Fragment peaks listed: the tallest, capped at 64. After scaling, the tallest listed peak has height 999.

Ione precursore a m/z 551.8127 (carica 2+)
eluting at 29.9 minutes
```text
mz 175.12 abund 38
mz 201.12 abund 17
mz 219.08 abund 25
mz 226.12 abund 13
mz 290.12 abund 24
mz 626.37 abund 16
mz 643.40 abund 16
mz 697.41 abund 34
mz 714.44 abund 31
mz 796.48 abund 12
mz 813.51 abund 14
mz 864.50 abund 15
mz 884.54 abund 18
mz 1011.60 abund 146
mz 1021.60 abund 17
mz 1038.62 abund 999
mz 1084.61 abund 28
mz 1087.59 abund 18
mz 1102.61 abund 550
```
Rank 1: M(+15.99)AAVAAVAARR 90%
Modifications: oxidation on M1
Precursor error: +2.9 ppm
Explained intensity: 40%
Cleavages seen: 5 of 10
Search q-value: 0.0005
Source protein: Neutral alpha-glucosidase AB (GANAB, Q14697)
Protein's organism: Homo sapiens
Residues whose order the peaks leave open: M1-A2, A6-R10
Fragment assignments: y1 (175.12); y6 (643.40); y7 (714.44); y8 (813.51); y9 (884.54); b2 (219.08); b3 (290.12); y6-NH3 (626.37); y7-NH3 (697.41); y8-NH3 (796.48); b3-CH4SO (226.12); b10-CH4SO (864.50); p (1102.61)

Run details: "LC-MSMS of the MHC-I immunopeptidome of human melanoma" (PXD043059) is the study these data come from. The sample material stems from Homo sapiens. Sample conditions: extract: MHC class I immunoprecipitated peptides. Enzyme field: none; sample not digested. Mass spectrometer used: orbitrap.